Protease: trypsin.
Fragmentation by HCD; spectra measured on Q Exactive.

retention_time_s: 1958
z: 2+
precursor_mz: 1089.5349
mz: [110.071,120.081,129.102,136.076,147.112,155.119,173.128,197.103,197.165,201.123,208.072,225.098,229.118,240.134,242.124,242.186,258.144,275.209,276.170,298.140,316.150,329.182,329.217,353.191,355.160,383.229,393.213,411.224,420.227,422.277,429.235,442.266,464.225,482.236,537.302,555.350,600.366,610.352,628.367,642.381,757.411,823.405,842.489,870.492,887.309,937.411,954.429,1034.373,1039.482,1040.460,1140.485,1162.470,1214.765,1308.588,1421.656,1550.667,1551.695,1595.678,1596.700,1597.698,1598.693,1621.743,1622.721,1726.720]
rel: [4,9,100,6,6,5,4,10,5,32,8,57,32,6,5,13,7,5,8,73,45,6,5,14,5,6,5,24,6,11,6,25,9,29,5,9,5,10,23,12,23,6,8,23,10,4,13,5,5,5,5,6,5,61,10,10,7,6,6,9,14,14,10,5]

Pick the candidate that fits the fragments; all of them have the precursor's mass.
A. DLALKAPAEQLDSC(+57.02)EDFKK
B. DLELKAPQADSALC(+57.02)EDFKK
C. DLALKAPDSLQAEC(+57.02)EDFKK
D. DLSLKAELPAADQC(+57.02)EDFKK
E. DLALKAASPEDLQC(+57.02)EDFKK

D, peptide DLSLKAELPAADQC(+57.02)EDFKK. The counts of b and y ions that match are 5 for A, 5 for B, 5 for C, 15 for D and 6 for E.

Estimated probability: 0.90
Peaks accounted for: y1+ +K (147.112), y2+ +K (275.209), y3+ +F (422.277), y4+ +D (537.302), y7+ +QC(+57.02)E (954.429), y9+ +AD (1140.485), y11+ +PA (1308.588), y12+ +L (1421.656), y14+ +AE (1621.743), b2+ +DL (229.118), b3+ +S (316.150), b4+ +L (429.235), b6+ +KA (628.367), b7+ +E (757.411), b8+ +L (870.492), y1-H2O+ (129.102), y7-NH3+ (937.411), b3-H2O+ (298.140), b4-H2O+ (411.224), b6-H2O+ (610.352), a2+ (201.123), PAA internal (240.134), LK internal (242.186), FK internal (276.170), KAE internal (329.182), SLK internal (329.217), PAAD internal (355.160), LKAE internal (442.266), immonium F (120.081)